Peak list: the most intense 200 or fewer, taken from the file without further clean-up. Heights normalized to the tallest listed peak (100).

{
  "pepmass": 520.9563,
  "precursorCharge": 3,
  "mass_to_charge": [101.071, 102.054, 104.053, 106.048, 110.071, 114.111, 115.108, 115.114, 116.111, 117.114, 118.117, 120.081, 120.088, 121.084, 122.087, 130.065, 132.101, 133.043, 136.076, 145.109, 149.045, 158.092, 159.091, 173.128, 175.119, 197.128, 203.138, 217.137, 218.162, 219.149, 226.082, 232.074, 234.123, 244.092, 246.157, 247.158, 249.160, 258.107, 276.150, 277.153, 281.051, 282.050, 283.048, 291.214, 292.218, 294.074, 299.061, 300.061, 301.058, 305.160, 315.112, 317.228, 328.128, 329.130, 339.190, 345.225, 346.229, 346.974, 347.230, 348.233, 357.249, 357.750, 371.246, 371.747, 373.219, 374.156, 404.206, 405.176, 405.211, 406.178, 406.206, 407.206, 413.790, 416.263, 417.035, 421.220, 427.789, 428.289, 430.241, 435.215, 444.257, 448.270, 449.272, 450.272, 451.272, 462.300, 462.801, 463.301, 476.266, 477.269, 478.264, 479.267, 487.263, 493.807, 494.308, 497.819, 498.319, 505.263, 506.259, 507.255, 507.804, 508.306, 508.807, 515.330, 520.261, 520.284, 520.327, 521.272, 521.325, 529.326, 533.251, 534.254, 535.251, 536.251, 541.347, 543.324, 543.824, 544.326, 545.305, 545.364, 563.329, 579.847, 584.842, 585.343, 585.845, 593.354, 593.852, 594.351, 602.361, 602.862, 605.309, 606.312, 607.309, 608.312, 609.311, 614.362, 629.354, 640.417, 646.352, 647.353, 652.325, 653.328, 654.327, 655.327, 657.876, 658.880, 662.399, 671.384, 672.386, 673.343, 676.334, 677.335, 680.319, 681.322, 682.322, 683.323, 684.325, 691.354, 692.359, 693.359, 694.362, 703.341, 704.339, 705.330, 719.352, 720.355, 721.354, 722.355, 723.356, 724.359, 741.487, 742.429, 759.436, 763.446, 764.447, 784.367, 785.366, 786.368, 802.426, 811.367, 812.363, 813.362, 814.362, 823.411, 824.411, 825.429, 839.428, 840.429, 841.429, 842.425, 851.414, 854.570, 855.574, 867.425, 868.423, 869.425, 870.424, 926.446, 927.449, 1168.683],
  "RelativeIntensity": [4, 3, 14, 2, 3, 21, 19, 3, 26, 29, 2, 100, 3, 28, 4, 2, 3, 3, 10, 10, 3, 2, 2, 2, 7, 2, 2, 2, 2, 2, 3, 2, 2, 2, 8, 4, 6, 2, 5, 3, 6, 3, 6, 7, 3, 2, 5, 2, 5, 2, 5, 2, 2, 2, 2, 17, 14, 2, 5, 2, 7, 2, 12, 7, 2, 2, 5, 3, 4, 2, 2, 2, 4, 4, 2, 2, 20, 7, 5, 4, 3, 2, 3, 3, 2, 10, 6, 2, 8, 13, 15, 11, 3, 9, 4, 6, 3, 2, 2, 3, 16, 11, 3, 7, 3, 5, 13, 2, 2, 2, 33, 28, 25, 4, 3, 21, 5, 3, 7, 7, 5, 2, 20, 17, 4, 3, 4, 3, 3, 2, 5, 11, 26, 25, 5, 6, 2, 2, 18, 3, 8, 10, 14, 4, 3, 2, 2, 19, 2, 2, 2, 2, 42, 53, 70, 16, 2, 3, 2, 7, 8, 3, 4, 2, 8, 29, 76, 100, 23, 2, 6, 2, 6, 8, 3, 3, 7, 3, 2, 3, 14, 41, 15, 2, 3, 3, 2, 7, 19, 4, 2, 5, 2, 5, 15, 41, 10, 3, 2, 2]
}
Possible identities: {"[+144.1021]-LDGLAGMLTEQLR": "90%"}
Elemental formula: C64[13C]3H117N18[15N]O21S; Monoisotopic mass: 1559.8463 Da; Error: +0.5 ppm; Share of listed intensity explained: 15%; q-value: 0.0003; Observed mass: 1559.847 Da; Order taken from the database: L1-D2, Q11-L12
Labelled peaks: 101.071 is immonium Q; 102.054 is immonium E; 104.053 is immonium M; 114.111 is reporter ion; 115.108 is reporter ion; 115.114 is reporter ion; 116.111 is reporter ion; 117.114 is reporter ion; 118.117 is reporter ion+i; 145.109 is intact tag; 158.092 is y1-17; 175.119 is y1; 345.225 is a2; 373.219 is b2; 416.263 is y3; 430.241 is b3; 515.330 is a4; 543.324 is b4; 544.326 is b4+i; 545.305 is y4; 614.362 is b5; 646.352 is y5; 647.353 is y5+i; 671.384 is b6; 672.386 is b6+i; 759.436 is y6; 802.426 is b7

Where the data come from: The biological source of the sample is Mus musculus. Experimental condition: material: sperm; itraq mix: Cmtm4 knockout and wild type. The protein sample was treated with trypsin for digestion. Instrument of acquisition: Q Exactive.